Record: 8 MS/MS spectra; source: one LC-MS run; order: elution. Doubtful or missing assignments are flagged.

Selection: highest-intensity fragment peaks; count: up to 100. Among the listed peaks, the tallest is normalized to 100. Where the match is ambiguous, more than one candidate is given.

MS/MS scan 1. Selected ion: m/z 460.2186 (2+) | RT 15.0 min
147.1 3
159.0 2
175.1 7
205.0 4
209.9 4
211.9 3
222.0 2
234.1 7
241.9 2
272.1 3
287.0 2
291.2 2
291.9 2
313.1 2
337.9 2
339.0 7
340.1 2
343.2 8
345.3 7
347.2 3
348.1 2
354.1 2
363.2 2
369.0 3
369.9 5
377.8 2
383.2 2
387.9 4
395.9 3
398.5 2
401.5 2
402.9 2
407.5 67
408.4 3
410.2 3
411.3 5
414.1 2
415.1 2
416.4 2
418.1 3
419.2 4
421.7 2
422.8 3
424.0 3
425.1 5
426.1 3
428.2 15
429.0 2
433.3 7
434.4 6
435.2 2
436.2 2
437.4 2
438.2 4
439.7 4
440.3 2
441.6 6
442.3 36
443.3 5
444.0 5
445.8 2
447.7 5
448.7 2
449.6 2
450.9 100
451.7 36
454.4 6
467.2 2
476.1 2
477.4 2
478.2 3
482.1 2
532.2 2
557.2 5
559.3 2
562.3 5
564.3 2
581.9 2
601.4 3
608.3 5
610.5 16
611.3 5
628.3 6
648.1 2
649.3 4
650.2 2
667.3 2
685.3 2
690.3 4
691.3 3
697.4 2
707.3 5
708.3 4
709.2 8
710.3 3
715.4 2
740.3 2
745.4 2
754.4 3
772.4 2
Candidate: M(ox)GSADVAPR (almost certain)
Precursor error: -0.3 ppm
Ion assignments: [(175.1, "y1"), (205.0, "b2"), (272.1, "y2"), (343.2, "y3"), (442.3, "y4"), (443.3, "y4 iso1"), (450.9, "precursor-H2O++"), (478.2, "b5"), (557.2, "y5"), (559.3, "b6-H2O"), (628.3, "y6"), (745.4, "b8"), (754.4, "y8-H2O"), (772.4, "y8")]

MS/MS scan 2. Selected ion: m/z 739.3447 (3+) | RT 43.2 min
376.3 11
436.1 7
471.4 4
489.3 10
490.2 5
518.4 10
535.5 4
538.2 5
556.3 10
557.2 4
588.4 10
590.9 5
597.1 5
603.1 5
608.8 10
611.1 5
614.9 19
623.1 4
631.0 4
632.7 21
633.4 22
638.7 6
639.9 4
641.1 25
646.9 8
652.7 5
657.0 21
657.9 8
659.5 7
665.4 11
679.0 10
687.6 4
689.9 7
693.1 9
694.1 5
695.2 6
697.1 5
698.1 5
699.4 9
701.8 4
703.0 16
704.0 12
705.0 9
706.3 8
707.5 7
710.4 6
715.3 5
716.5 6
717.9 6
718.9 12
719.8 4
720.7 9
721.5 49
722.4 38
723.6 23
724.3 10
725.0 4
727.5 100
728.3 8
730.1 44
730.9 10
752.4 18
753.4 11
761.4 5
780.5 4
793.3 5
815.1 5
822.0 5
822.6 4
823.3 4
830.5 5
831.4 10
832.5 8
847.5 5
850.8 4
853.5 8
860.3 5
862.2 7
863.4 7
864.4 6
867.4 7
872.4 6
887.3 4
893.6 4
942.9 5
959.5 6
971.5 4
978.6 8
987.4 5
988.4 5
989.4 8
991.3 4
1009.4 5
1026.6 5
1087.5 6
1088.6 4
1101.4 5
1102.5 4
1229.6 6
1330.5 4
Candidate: SDEAAETQAEDESTPVPVVNK (highly likely)
Precursor error: -0.2 ppm
Ion assignments: [(535.5, "y10++"), (556.3, "y5"), (557.2, "y5 iso1"), (603.1, "b6"), (693.1, "y13++"), (752.4, "y7"), (753.4, "y7 iso1"), (853.5, "y8"), (942.9, "y18++"), (978.6, "b19++")]

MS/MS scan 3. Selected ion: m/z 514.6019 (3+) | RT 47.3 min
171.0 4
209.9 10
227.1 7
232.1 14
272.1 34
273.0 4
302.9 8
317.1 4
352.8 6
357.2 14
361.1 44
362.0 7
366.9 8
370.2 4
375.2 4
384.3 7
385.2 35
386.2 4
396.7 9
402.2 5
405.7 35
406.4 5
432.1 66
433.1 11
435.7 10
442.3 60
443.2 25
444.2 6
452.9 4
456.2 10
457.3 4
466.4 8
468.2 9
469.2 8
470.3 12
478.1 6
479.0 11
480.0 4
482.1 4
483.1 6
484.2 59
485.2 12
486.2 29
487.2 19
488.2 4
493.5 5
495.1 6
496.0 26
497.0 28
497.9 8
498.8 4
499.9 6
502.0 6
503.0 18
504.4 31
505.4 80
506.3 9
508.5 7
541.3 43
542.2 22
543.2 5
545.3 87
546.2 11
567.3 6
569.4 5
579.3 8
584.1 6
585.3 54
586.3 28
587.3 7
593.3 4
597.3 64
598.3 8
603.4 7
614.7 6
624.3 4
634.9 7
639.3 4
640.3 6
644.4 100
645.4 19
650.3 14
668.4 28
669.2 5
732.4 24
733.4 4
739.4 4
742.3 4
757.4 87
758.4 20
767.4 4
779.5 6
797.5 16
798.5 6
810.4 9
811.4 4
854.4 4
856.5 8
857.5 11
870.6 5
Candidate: (pyro)-QRQELTAEVETVR (almost certain)
Precursor error: -0.4 ppm
Ion assignments: [(357.2, "y3-H2O"), (366.9, "y6++"), (375.2, "y3"), (405.7, "b7++"), (452.9, "y8++"), (470.3, "b8++"), (486.2, "y4-H2O"), (504.4, "y4"), (603.4, "y5"), (732.4, "y6"), (733.4, "y6 iso1"), (739.4, "b6"), (810.4, "b7"), (811.4, "b7 iso1")]

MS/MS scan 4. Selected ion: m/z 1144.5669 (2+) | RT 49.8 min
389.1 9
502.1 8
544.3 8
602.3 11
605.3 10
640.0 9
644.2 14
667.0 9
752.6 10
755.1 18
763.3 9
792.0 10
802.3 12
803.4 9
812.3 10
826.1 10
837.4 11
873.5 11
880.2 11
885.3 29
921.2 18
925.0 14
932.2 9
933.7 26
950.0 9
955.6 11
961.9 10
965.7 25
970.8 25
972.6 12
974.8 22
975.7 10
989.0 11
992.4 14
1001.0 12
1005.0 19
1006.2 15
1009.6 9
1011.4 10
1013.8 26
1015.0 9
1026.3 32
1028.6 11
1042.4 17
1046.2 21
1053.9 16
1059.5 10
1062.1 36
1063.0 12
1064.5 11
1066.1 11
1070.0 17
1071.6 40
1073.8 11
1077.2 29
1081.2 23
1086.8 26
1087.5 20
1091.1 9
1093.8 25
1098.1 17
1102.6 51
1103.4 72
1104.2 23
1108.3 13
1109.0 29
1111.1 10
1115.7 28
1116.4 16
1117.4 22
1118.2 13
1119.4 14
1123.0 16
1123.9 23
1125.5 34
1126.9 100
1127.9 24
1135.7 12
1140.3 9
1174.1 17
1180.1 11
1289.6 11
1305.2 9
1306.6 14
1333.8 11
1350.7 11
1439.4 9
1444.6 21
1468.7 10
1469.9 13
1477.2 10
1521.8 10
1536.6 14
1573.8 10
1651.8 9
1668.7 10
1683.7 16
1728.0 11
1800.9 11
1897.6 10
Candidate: YNAGLSHTNQDLTASLNLNNK (almost certain)
Precursor error: -0.0 ppm
Ion assignments: [(873.5, "y8"), (970.8, "y18++"), (974.8, "y9"), (975.7, "y9 iso1"), (1071.6, "b20++"), (1086.8, "b10"), (1135.7, "precursor-H2O++"), (1469.9, "b14-NH3"), (1573.8, "b15"), (1800.9, "b17")]

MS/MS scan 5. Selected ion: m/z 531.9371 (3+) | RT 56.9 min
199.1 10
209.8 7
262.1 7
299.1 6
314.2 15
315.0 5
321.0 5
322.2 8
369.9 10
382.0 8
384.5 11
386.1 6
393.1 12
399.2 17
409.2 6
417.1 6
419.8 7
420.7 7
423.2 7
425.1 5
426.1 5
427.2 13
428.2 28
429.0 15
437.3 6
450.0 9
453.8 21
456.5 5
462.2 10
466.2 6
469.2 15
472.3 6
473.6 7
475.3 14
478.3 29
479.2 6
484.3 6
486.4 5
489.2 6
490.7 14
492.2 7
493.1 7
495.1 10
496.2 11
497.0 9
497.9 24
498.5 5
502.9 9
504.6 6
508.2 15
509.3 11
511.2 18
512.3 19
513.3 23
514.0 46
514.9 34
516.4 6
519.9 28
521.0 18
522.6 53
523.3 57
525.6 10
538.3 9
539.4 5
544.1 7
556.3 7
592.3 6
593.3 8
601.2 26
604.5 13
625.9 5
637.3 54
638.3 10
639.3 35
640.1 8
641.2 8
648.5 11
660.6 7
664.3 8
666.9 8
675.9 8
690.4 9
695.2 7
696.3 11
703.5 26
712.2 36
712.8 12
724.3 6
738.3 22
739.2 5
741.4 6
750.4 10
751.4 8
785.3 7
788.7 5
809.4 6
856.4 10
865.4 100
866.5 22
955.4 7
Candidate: AVQSGLGTAAVMVM(ox)DK (more likely than not); alternatively AVQSGLGTAAVM(ox)VMDK (less likely)
The peaks do not settle the modification site.
Ion assignments (top candidate): [(262.1, "y2"), (299.1, "b3"), (369.9, "y6++"), (386.1, "b4"), (393.1, "b9++"), (409.2, "y3"), (478.3, "b11++"), (508.2, "y4"), (519.9, "y10++"), (538.3, "b6-H2O"), (556.3, "b6"), (639.3, "y5"), (648.5, "y13++"), (712.2, "y14++"), (738.3, "y6"), (739.2, "y6 iso1"), (785.3, "b9"), (809.4, "y7"), (856.4, "b10"), (955.4, "b11")]

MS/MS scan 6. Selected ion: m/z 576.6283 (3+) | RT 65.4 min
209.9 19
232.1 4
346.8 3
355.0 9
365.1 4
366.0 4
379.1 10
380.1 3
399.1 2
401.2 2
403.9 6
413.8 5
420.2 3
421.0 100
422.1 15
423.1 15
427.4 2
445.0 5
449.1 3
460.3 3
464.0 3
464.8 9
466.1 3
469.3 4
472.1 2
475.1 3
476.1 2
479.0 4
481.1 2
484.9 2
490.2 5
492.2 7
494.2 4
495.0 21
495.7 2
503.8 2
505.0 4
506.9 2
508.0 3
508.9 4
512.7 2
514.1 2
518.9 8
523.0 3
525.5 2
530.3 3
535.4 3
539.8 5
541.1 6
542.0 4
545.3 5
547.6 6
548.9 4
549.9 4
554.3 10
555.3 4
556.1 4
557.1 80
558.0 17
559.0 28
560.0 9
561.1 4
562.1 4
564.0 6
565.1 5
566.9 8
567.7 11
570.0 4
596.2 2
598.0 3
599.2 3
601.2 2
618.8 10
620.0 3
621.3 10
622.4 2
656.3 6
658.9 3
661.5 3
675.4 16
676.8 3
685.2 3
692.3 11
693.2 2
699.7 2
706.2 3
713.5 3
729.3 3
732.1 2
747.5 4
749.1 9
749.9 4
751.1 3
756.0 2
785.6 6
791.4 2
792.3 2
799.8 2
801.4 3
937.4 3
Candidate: SALNEHADVVAELFGR (almost certain)
Precursor error: -0.4 ppm
Ion assignments: [(232.1, "y2"), (379.1, "y3"), (380.1, "y3 iso1"), (492.2, "y4"), (554.3, "b11++"), (618.8, "b12++"), (621.3, "y5"), (622.4, "y5 iso1"), (675.4, "b13++"), (692.3, "y6"), (693.2, "y6 iso1"), (749.1, "b14++"), (791.4, "y7"), (937.4, "b9")]

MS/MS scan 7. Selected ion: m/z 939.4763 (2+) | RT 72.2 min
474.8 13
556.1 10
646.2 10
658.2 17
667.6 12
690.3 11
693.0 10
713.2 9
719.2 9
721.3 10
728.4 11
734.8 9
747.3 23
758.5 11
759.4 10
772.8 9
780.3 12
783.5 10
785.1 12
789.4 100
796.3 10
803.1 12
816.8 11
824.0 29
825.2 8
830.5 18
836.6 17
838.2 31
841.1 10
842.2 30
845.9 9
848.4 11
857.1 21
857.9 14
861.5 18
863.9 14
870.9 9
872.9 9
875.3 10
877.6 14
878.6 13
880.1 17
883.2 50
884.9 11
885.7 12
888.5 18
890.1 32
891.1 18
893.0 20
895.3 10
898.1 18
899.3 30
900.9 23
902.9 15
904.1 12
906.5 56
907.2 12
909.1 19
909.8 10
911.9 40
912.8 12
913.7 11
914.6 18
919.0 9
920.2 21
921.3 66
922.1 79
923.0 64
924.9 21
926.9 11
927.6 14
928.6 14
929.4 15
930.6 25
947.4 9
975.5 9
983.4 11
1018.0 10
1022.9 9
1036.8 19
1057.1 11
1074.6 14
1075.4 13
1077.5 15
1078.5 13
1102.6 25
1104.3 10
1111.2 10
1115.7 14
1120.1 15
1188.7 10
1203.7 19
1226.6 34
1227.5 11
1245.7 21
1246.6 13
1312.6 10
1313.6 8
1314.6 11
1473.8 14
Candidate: QEFIDGLQSIGVDSIEK (highly likely)
Precursor error: -2.0 ppm
Ion assignments: [(690.3, "b6 or y6"), (747.3, "y7"), (930.6, "precursor-H2O++"), (947.4, "y9"), (1188.7, "y11 or b11"), (1245.7, "y12"), (1246.6, "y12 iso1"), (1473.8, "y14")]

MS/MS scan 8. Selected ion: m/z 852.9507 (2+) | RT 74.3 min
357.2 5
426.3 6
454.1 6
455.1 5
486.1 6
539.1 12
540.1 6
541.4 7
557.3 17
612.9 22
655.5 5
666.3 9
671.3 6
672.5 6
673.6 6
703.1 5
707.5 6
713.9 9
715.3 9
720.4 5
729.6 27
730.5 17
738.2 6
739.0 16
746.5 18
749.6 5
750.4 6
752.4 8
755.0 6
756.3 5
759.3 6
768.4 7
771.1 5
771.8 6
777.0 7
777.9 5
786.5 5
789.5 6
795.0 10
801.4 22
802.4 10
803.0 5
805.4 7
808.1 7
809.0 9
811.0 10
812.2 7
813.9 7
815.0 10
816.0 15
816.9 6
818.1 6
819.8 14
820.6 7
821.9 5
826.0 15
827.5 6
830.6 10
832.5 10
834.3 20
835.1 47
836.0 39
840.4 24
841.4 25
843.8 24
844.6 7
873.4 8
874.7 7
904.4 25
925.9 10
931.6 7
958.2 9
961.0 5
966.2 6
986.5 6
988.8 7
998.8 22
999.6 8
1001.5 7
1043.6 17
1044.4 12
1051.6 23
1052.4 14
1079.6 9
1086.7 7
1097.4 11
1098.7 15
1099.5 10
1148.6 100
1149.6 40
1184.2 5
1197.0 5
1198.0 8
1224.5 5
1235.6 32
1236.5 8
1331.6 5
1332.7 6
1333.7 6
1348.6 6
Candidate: VEQLSPFPYDLIQR (almost certain)
Precursor error: -0.8 ppm
Ion assignments: [(357.2, "b3"), (539.1, "b5-H2O"), (557.3, "b5"), (739.0, "y12++"), (789.5, "y6-H2O"), (801.4, "b7"), (802.4, "b7 iso1"), (843.8, "precursor-H2O++"), (904.4, "y7"), (1043.6, "b9-H2O"), (1044.4, "b9-H2O iso1"), (1051.6, "y8"), (1052.4, "y8 iso1"), (1148.6, "y9"), (1149.6, "y9 iso1"), (1235.6, "y10"), (1236.5, "y10 iso1"), (1331.6, "y11-NH3"), (1348.6, "y11")]

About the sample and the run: Proteins were subjected to digestion with trypsin. Ions fragmented via CID. Fragment tolerance: 0.5 m/z.